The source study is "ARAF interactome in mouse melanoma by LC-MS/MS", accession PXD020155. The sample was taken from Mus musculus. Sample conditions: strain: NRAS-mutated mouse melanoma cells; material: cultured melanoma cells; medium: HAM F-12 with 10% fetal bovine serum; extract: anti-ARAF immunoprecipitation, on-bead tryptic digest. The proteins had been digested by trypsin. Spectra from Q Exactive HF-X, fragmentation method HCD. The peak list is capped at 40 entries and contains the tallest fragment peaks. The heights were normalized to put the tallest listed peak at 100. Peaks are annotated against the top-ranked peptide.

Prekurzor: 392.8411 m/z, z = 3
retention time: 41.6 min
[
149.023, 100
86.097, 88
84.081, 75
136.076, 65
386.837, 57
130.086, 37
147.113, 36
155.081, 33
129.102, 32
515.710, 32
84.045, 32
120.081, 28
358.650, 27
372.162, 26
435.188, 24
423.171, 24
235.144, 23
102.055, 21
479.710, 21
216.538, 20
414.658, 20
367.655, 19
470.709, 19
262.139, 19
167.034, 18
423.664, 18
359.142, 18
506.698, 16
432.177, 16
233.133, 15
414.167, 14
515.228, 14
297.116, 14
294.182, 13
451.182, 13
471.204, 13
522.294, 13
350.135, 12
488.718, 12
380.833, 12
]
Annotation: 147.113 y1 | 262.139 y2 | 432.177 y7²⁺ | 488.718 y8²⁺ | 129.102 y1-H2O | 130.086 y1-NH3 | 423.171 y7-H2O²⁺ | 423.664 y7-NH3²⁺ | 479.710 y8-H2O²⁺ | 515.228 y9-H2O²⁺ | 102.055 a1 | 386.837 p-H2O³⁺ | 84.045 immonium E-H2O | 84.081 immonium K-NH3 | 86.097 immonium L/I | 136.076 immonium Y
Peptide matches:
1) EAIEGTYIDK + a calcium ion in place of two protons (+37.947 Da) (site open) (40%)
Measured neutral mass: 1175.501 Da